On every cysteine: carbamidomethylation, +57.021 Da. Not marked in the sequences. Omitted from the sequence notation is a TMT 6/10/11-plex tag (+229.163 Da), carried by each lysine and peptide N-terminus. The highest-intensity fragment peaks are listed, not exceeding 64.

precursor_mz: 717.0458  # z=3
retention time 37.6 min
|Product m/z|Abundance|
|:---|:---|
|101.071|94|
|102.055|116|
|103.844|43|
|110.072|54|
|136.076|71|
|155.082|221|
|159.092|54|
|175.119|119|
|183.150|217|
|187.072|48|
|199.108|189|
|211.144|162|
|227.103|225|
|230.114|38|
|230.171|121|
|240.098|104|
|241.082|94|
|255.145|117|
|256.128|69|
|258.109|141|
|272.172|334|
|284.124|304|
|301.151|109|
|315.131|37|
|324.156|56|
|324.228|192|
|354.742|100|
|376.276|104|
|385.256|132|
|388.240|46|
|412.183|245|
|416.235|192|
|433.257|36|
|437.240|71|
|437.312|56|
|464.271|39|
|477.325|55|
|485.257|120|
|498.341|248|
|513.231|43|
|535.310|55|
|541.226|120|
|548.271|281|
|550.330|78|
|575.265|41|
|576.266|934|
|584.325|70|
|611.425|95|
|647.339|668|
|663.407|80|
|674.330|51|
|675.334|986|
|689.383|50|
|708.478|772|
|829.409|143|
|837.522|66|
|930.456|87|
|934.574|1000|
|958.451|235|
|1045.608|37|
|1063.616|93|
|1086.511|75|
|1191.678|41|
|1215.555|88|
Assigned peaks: 101.071 (imm. Q) | 102.055 (imm. E) | 155.082 (int(PG)) | 175.119 (y1+) | 183.150 (int(PI-CO)) | 187.072 (int(GE)) | 199.108 (int(EP-CO)) | 211.144 (int(PI)) | 227.103 (int(EP)) | 230.114 (int(EQ-CO)) | 230.171 (intact tag) | 240.098 (int(EQ-H2O)) | 255.145 (y2-NH3+) | 258.109 (int(EQ)) | 272.172 (y2+) | 284.124 (int(PGE)) | 315.131 (int(GEQ)) | 324.156 (int(PEP)) | 324.228 (int(PIL)) | 354.742 (y6++) | 385.256 (y3+) | 388.240 (a2+) | 412.183 (int(PGEQ)) | 416.235 (b2+) | 437.240 (int(PEPI)) | 437.312 (int(PILI)) | 498.341 (y4+) | 541.226 (int(PGEQE)) | 548.271 (a3+) | 576.266 (b3+) | 611.425 (y5+) | 647.339 (a4+) | 663.407 (int(PEPILI)) | 675.334 (b4+) | 708.478 (y6+) | 829.409 (b6+) | 837.522 (y7+) | 930.456 (a7+) | 934.574 (y8+) | 958.451 (b7+) | 1045.608 (y9-H2O+) | 1063.616 (y9+) | 1086.511 (b8+) | 1191.678 (y10+) | 1215.555 (b9+)
Candidates:
  GECVPGEQEPEPILIPR, firm
Modifications: only the fixed ones | Share of listed intensity explained: 89% | Bonds covered: 14 of 16 | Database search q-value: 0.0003 | From protein: Protein AMBP (AMBP, P02760) | Protein positions: 186-202 | Protein's organism: Homo sapiens

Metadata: Origin (species): Homo sapiens. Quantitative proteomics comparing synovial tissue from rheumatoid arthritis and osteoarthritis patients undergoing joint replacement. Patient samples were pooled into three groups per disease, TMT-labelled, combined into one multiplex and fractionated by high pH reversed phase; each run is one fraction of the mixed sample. Cleaved with trypsin. Which instrument and fragmentation? Q Exactive and HCD.